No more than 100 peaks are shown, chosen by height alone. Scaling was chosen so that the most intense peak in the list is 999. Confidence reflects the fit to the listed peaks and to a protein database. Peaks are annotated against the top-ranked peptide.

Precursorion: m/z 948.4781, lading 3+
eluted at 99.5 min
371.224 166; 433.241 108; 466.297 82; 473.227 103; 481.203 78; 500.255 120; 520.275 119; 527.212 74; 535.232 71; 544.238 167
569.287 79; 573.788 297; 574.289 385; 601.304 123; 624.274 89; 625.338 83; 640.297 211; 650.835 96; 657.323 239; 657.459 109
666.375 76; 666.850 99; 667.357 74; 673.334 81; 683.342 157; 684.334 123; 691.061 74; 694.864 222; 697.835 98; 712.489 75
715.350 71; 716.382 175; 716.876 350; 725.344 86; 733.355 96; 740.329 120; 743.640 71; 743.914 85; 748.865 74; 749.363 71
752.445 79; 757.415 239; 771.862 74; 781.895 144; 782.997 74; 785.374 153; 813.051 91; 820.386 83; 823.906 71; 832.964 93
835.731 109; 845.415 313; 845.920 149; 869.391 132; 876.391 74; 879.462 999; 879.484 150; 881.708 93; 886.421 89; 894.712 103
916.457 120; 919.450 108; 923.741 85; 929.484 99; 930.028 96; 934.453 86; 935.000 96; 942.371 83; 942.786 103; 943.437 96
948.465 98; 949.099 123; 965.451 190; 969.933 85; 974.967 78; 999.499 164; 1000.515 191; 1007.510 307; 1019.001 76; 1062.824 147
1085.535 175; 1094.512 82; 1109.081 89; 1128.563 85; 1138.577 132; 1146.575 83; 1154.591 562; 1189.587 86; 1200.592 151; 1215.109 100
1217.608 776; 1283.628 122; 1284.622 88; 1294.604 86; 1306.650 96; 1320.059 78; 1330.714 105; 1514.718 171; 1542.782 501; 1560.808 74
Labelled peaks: 520.275 is y4; 683.342 is y5; 879.462 is y7; 1007.510 is y8; 1154.591 is y9; 1283.628 is y10; 544.238 is b5; 657.323 is b6; 785.374 is b7; 886.421 is b8; 999.499 is b9; 1146.575 is b10; 1217.608 is b11; 1330.714 is b12; 1560.808 is b14; 371.224 is y3-H2O; 569.287 is y9-NH3++; 697.835 is y11-H2O++; 748.865 is y12-NH3++; 1085.535 is y18-NH3++; 527.212 is b5-NH3; 640.297 is b6-NH3; 869.391 is b8-NH3; 1128.563 is b10-H2O; 1200.592 is b11-NH3; 1542.782 is b14-H2O; 942.786 is precursor-NH3+++; 433.241 is internal-TIFA; 733.355 is internal-PVYMEL; 749.363 is y12-NH3++ 13C; 1284.622 is y10 13C
Ranking: {"LSDNNIQTIFAITEEFQPVYMELK": 0.99}
Molecular formula: C129H199N29O41S
Calculated mass: 2842.4099 Da
Intensity explained: 44%
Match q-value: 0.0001
Order taken from the database: L1-N5, T13-E14, P18-V19, M21-K24

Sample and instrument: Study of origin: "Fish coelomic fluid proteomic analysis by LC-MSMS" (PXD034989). Digested with trypsin. These spectra were measured on timsTOF Pro.